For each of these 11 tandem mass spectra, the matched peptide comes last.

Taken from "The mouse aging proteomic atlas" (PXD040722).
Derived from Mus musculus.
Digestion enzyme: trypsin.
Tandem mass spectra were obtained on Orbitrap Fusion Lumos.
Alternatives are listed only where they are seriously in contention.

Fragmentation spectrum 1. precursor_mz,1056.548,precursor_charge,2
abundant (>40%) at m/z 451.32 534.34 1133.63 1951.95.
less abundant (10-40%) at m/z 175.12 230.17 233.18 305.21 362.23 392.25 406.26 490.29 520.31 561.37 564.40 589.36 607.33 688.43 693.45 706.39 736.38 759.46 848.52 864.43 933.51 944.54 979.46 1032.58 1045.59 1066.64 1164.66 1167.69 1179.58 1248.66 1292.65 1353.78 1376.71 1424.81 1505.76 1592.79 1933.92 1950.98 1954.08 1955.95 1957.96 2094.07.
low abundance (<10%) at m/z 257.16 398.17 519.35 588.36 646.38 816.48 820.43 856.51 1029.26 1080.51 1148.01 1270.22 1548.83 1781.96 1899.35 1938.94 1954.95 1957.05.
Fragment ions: 175.12 -> y1 +R, 534.34 -> y4 +FIV, 706.39 -> y6 +GD, 820.43 -> y7 +N, 933.51 -> y8 +L, 1032.58 -> y9 +V, 1133.63 -> y10 +T, 1248.66 -> y11 +D, 1376.71 -> y12 +Q, 1505.76 -> y13 +E, 1592.79 -> y14 +S, 392.25 -> b1 +[TMTpro]-S, 520.31 -> b2 +Q, 607.33 -> b3 +S, 736.38 -> b4 +E, 864.43 -> b5 +Q, 979.46 -> b6 +D, 1080.51 -> b7 +T, 1179.58 -> b8 +V, 1292.65 -> b9 +L, 257.16 -> y2-NH3, 305.21 -> tag ion
Leading candidate: [TMTpro]-SQSEQDTVLNGDFIVR 0.99
Bond coverage: 12 of 15
Neutral mass: 2111.081 Da

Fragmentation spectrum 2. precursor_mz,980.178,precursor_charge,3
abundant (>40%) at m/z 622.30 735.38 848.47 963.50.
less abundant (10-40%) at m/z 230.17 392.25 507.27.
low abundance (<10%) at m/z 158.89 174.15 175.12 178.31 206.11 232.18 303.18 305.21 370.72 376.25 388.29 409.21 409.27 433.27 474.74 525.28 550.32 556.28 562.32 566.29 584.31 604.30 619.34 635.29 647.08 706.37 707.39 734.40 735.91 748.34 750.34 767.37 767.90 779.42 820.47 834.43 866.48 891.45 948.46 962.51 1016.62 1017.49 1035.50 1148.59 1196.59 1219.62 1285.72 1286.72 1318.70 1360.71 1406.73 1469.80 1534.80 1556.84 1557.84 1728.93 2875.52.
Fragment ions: 175.12 -> y1 +R, 303.18 -> y2 +Q, 376.25 -> b1 +[TMTpro]-A, 433.27 -> b2 +G, 562.32 -> b3 +E, 619.34 -> b4 +G, 706.37 -> b5 +S, 834.43 -> b6 +Q, 891.45 -> b7 +G, 948.46 -> b8 +G, 1035.50 -> b9 +S, 1148.59 -> b10 +L, 1219.62 -> b11 +A, 1318.70 -> b12 +V, 584.31 -> y5-CH4SO, 1016.62 -> y6-CH4SO, 1285.72 -> y9-CH4SO, 1469.80 -> y11-CH4SO, 1556.84 -> y12-CH4SO, 1017.49 -> b9-H2O, 305.21 -> tag ion
Leading candidate: [TMTpro]-AGEGSQGGSLAVSPSPGDK[TMTpro]PM[Oxidation]TQR 0.90
Bond coverage: 14 of 23
Neutral mass: 2937.512 Da

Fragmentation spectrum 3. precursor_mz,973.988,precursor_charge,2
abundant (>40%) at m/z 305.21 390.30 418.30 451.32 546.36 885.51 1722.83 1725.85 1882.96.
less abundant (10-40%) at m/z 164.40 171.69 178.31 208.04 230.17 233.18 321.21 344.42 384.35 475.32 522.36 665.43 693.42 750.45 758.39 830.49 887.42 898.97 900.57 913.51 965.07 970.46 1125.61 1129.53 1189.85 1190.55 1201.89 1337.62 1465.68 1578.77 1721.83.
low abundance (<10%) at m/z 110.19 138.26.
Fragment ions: 451.32 -> y1 +K[+304.2071], 522.36 -> y2 +A, 758.39 -> y4 +C[+45.9877]S, 887.42 -> y5 +E, 418.30 -> b1 +[+304.2071]-I, 475.32 -> b2 +G, 546.36 -> b3 +A, 693.42 -> b4 +F, 750.45 -> b5 +G, 913.51 -> b6 +Y, 970.46 -> y6-CH4SO, 1190.55 -> y8-CH4SO, 1337.62 -> y9-CH4SO, 1465.68 -> y11-CH4SO, 390.30 -> a1, 665.43 -> a4, 885.51 -> a6, 305.21 -> tag ion
Leading candidate: [+304.2071]-IGAFGYM[+15.9949]EC[+45.9877]SAK[+304.2071] 0.90
Neutral mass: 1945.961 Da

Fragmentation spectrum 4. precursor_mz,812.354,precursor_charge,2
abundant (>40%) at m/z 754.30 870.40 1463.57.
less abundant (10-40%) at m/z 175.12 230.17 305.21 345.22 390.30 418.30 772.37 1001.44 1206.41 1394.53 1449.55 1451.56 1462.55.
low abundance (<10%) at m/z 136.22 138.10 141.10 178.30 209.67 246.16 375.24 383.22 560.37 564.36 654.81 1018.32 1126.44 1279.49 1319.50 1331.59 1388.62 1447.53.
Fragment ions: 175.12 -> y1 +R, 246.16 -> y2 +A, 345.22 -> y3 +V, 754.30 -> y6 +MC[+45.9877]E, 1018.32 -> y8 +C[+45.9877]D, 1206.41 -> y10 +ST, 418.30 -> b1 +[+304.2071]-L, 870.40 -> b5, 1001.44 -> b6 +M, 1279.49 -> b8 +C[+45.9877]E, 390.30 -> a1, 305.21 -> tag ion
Leading candidate: [+304.2071]-LSTC[+45.9877]DMC[+45.9877]EVAR 0.90
Neutral mass: 1622.693 Da

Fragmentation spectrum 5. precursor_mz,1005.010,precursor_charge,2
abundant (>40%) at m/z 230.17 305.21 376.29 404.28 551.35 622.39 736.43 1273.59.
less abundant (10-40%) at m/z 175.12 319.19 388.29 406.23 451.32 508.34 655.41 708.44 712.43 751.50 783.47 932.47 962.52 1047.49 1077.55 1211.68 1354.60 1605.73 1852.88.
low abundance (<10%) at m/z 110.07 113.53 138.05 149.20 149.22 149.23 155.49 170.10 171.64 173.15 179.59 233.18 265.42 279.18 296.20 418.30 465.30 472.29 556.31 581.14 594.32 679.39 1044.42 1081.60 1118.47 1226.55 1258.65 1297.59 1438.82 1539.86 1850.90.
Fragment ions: 451.32 -> y1 +K[+304.2071], 508.34 -> y2 +G, 655.41 -> y3 +F, 712.43 -> y4 +G, 783.47 -> y5 +A, 932.47 -> y6 +C[+45.9877], 1047.49 -> y7 +D, 1273.59 -> y9 +PE, 1605.73 -> y12 +FAN, 404.28 -> b1 +[+304.2071]-V, 551.35 -> b2 +F, 622.39 -> b3 +A, 736.43 -> b4 +N, 962.52 -> b6 +PE, 1077.55 -> b7 +D, 1226.55 -> b8 +C[+45.9877], 1297.59 -> b9 +A, 1354.60 -> b10 +G, 376.29 -> a1, 708.44 -> a4, 305.21 -> tag ion
Leading candidate: [+304.2071]-VFANPEDC[+45.9877]AGFGK[+304.2071] 0.90
Neutral mass: 2008.005 Da

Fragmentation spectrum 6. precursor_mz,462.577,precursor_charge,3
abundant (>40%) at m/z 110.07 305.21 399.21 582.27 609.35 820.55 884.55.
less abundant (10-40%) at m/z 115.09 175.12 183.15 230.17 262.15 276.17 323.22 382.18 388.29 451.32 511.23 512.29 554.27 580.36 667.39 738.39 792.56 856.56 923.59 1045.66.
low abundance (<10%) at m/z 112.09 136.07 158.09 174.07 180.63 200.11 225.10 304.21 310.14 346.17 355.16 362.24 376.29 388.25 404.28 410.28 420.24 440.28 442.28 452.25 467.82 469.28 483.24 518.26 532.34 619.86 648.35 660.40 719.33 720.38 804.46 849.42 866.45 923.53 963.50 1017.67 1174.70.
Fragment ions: 451.32 -> y1 +K[+304.2071], 580.36 -> y2 +E, 667.39 -> y3 +S, 804.46 -> y4 +H, 362.24 -> b1 +[+304.2071]-G, 511.23 -> b2 +C[+45.9877], 582.27 -> b3 +A, 719.33 -> b4 +H, 483.24 -> a2, 554.27 -> a3, 110.07 -> imm(H), 305.21 -> tag ion
Leading candidate: [+304.2071]-GC[+45.9877]AHSEK[+304.2071] 0.90
Neutral mass: 1384.709 Da

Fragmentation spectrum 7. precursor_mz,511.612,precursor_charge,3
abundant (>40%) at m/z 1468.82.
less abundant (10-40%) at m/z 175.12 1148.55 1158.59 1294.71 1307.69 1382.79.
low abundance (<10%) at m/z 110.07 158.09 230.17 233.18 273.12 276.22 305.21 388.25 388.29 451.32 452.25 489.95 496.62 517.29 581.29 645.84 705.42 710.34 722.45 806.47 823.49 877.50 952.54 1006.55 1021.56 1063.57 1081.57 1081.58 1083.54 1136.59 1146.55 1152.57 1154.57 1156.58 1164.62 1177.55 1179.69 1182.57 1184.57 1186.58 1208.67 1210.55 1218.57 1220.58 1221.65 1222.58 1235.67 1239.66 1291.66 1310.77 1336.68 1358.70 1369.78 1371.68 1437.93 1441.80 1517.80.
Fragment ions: 175.12 -> y1 +R, 722.45 -> y3 +K[TMTpro]D, 823.49 -> y4 +T, 952.54 -> y5 +E, 1081.58 -> y6 +E, 452.25 -> b1 +[TMTpro]-M[Oxidation], 581.29 -> b2 +E, 710.34 -> b3 +E, 1358.70 -> b6 +TK[TMTpro]D, 158.09 -> y1-NH3, 273.12 -> y2-NH3, 705.42 -> y3-NH3, 806.47 -> y4-NH3, 1063.57 -> y6-H2O, 517.29 -> b2-CH4SO, 1179.69 -> b5-CH4SO, 1294.71 -> b6-CH4SO, 305.21 -> tag ion
Leading candidate: [TMTpro]-M[Oxidation]EETK[TMTpro]DR 0.99
Bond coverage: 5 of 6
Neutral mass: 1531.814 Da

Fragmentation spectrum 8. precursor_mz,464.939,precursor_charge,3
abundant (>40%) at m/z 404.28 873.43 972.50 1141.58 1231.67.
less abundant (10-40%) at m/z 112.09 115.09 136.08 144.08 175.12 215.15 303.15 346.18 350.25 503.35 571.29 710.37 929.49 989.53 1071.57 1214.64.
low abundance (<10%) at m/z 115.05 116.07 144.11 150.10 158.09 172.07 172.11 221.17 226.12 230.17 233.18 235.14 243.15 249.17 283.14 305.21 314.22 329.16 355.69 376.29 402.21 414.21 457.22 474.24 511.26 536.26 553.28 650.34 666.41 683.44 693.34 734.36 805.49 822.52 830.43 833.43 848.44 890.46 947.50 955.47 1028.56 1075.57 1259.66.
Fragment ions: 175.12 -> y1 +R, 346.18 -> y4 +GGG, 474.24 -> y5 +Q, 571.29 -> y6 +P, 890.46 -> y8 +YR, 989.53 -> y9 +V, 404.28 -> b1 +[TMTpro]-V, 503.35 -> b2 +V, 666.41 -> b3 +Y, 822.52 -> b4 +R, 158.09 -> y1-NH3, 329.16 -> y4-NH3, 457.22 -> y5-NH3, 710.37 -> y7-NH3, 355.69 -> y7-NH3++, 873.43 -> y8-NH3, 972.50 -> y9-NH3, 805.49 -> b4-NH3, 376.29 -> a1, 172.07 -> int. GGG, 226.12 -> int. PQ, 283.14 -> int. PQG, 112.09 -> imm(R-NH3), 136.08 -> imm(Y), 305.21 -> tag ion
Leading candidate: [TMTpro]-VVYRPQGGGR 0.99
Bond coverage: 7 of 9
Neutral mass: 1391.795 Da

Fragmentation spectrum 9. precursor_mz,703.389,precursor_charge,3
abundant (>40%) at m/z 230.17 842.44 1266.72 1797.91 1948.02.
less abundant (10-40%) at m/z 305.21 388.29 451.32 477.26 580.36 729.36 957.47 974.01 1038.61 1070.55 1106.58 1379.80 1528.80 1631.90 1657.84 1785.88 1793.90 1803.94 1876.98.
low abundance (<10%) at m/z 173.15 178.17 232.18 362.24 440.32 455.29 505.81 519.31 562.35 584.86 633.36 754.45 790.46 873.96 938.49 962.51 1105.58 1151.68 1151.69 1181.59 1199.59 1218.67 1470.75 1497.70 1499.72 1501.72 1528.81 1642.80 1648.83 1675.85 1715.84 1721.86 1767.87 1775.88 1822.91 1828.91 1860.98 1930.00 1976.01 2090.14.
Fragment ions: 451.32 -> y1 +K[+304.2071], 580.36 -> y2 +E, 729.36 -> y3 +C[+45.9877], 842.44 -> y4 +L, 957.47 -> y5 +D, 1070.55 -> y6 +L, 1199.59 -> y7 +E, 1631.90 -> y8 +K[+304.2071], 873.96 -> y9++ +D, 362.24 -> b1 +[+304.2071]-G, 477.26 -> b2 +D, 455.29 -> b3++ +K[+304.2071], 1038.61 -> b4 +E, 1151.69 -> b5 +L, 1266.72 -> b6 +D, 1379.80 -> b7 +L, 1528.80 -> b8 +C[+45.9877], 1657.84 -> b9 +E, 562.35 -> y2-H2O, 1181.59 -> y7-H2O, 790.46 -> int. DK[+304.2071]EL, 305.21 -> tag ion
Leading candidate: [+304.2071]-GDK[+304.2071]ELDLC[+45.9877]EK[+304.2071] 0.90
Neutral mass: 2107.145 Da

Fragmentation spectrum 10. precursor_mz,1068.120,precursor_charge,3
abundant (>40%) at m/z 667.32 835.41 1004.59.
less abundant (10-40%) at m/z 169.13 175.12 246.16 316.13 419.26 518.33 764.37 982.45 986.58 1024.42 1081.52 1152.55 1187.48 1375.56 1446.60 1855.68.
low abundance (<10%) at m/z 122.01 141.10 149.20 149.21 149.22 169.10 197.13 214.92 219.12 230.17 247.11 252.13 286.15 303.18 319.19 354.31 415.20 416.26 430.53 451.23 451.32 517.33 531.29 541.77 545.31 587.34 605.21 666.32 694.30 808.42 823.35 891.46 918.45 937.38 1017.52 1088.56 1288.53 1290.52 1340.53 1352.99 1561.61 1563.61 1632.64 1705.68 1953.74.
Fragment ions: 175.12 -> y1 +R, 303.18 -> y2 +Q, 416.26 -> y3 +L, 545.31 -> y4 +E, 694.30 -> y5 +C[+45.9877], 823.35 -> y6 +E, 937.38 -> y7 +N, 1024.42 -> y8 +S, 1187.48 -> y9 +Y, 1288.53 -> y10 +T, 1375.56 -> y11 +S, 1446.60 -> y12 +A, 1561.61 -> y13 +D, 1705.68 -> y15 +GS, 1953.74 -> y17 +VC[+45.9877], 419.26 -> b1 +[+304.2071]-N, 518.33 -> b2 +V, 667.32 -> b3 +C[+45.9877], 764.37 -> b4 +P, 835.41 -> b5 +A, 982.45 -> b6 +M[+15.9949], 1081.52 -> b7 +V, 1152.55 -> b8 +A, 286.15 -> y2-NH3, 918.45 -> b6-CH4SO, 1017.52 -> b7-CH4SO, 1088.56 -> b8-CH4SO, 141.10 -> int. PA-CO, 169.10 -> int. PA, 169.13 -> int. PV-CO, 197.13 -> int. PV, 219.12 -> int. M[+15.9949]V-CO, 247.11 -> int. M[+15.9949]V, 316.13 -> int. PAM[+15.9949], 415.20 -> int. PAM[+15.9949]V, 605.21 -> int. PVC[+45.9877]GSD
Leading candidate: [+304.2071]-NVC[+45.9877]PAM[+15.9949]VAPVC[+45.9877]GSDASTYSNEC[+45.9877]ELQR 0.90
Neutral mass: 3201.338 Da

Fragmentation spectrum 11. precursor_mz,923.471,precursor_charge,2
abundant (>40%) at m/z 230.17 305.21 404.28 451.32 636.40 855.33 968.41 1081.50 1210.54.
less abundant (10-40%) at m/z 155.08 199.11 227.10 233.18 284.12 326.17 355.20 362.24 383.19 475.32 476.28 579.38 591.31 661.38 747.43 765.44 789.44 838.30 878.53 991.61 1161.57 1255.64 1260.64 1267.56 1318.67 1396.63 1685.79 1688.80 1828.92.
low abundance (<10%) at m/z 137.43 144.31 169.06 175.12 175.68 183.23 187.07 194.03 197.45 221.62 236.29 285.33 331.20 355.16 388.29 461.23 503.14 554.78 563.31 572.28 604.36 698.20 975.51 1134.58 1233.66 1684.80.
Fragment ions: 451.32 -> y1 +K[+304.2071], 579.38 -> y2 +Q, 636.40 -> y3 +G, 765.44 -> y4 +E, 878.53 -> y5 +L, 991.61 -> y6 +L, 1255.64 -> y8 +C[+45.9877]D, 362.24 -> b1 +[+304.2071]-G, 476.28 -> b2 +N, 591.31 -> b3 +D, 855.33 -> b5 +C[+45.9877]D, 968.41 -> b6 +L, 1081.50 -> b7 +L, 1210.54 -> b8 +E, 1267.56 -> b9 +G, 747.43 -> y4-H2O, 838.30 -> b5-NH3, 563.31 -> a3, 169.06 -> int. EG-H2O, 187.07 -> int. EG, 305.21 -> tag ion
Leading candidate: [+304.2071]-GNDC[+45.9877]DLLEGQK[+304.2071] 0.90
Neutral mass: 1844.927 Da